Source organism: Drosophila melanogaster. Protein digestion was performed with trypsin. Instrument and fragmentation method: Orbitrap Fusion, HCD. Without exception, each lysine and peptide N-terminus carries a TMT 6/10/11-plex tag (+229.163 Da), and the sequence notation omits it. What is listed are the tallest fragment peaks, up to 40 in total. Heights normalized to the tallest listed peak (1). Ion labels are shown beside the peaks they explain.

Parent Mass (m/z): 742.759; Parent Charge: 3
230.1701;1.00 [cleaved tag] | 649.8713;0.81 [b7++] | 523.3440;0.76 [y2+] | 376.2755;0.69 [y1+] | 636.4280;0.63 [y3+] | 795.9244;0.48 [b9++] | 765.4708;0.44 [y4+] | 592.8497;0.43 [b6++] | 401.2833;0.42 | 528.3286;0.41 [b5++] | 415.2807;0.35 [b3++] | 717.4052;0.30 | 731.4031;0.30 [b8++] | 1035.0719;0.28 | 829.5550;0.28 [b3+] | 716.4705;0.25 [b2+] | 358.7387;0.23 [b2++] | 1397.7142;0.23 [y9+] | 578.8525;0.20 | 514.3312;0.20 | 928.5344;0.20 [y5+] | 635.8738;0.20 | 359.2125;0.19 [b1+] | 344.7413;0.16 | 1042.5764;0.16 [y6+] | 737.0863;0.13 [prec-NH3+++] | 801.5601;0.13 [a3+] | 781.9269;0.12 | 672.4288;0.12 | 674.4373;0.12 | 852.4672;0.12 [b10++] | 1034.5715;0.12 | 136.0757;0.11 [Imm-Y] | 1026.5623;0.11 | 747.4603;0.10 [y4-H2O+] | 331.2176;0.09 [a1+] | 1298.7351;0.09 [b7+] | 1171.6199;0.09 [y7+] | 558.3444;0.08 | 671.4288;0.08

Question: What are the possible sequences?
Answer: EKLPEENYELFK (prob. 0.99)